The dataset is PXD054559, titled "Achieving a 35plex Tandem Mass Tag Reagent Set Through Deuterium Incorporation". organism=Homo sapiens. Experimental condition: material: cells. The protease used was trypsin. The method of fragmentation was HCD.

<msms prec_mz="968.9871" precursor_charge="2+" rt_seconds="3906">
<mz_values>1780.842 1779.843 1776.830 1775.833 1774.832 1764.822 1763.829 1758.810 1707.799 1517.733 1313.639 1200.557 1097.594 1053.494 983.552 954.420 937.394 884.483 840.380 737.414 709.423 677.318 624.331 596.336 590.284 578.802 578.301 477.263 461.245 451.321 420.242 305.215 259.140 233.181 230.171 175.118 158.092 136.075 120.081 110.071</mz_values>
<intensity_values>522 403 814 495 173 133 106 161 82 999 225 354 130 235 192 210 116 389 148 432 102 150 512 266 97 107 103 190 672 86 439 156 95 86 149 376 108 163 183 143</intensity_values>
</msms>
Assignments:
  175.12 y1+ +R
  461.25 y4+ +GQT
  590.28 y5+ +E
  677.32 y6+ +S
  840.38 y7+ +Y
  954.42 y8+ +N
  1053.49 y9+ +V
  1200.56 y10+ +F
  1313.64 y11+ +I
  1517.73 y13+ +GF
  420.24 b1+ +[TMTpro]-D
  477.26 b2+ +G
  624.33 b3+ +F
  737.41 b4+ +I
  884.48 b5+ +F
  983.55 b6+ +V
  1097.59 b7+ +N
  158.09 y1-NH3+
  259.14 y2-NH3+
  937.39 y8-NH3+
  596.34 a3+
  709.42 a4+
  120.08 imm(F)
  136.08 imm(Y)
  305.22 cleaved tag
Match: [TMTpro]-DGFIFVNYSEGQTR 0.99
Modifications: a TMTpro tag on the N-terminus
Chemical formula: C81[13C]7H130N20[15N]2O27
Theoretical neutral mass: 1935.9651 Da
Explained intensity: 66%
Backbone bonds with an ion: 11 of 13
Precursor neutral mass: 1935.960 Da